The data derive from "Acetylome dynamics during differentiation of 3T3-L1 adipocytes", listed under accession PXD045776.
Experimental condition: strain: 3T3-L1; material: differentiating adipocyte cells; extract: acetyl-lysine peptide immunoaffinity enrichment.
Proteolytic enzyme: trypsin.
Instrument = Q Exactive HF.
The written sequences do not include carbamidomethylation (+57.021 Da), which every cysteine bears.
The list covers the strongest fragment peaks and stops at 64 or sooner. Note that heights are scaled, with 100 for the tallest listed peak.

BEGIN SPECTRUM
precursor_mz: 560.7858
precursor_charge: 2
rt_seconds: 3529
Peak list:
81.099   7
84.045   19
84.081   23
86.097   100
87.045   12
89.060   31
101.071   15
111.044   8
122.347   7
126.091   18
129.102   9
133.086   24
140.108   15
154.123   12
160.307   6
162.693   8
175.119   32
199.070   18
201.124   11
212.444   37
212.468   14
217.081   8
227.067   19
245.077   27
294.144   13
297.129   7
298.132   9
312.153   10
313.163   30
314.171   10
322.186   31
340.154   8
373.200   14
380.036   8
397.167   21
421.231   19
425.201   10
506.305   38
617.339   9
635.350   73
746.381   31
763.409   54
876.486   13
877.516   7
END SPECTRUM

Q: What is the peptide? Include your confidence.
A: EDLQEK[Propionyl]FR
How sure: 90%
Alternatives: none

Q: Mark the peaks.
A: Imm-L/I at 86.097, y4 at 635.350, y5 at 763.409, y3 at 506.305, y1 at 175.119, y2 at 322.186, y5-NH3 at 746.381, b2 at 245.077, b2-H2O at 227.067, Imm-E-H2O at 84.045, Imm-Q at 101.071, y5-H2O^2 at 373.200, y6 at 876.486, internal EK[Propionyl] at 314.171, y4-H2O at 617.339, a2 at 217.081

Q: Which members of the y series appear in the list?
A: y1, y2, y3, y4, y5 and y6.

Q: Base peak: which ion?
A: Peak at m/z 86.097, assigned Imm-L/I: the immonium ion of leucine or isoleucine.

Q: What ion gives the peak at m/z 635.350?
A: m/z 635.350 is y4: the last 4 residues (EKFR), charge 1+.

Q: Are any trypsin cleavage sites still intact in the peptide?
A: No site was missed.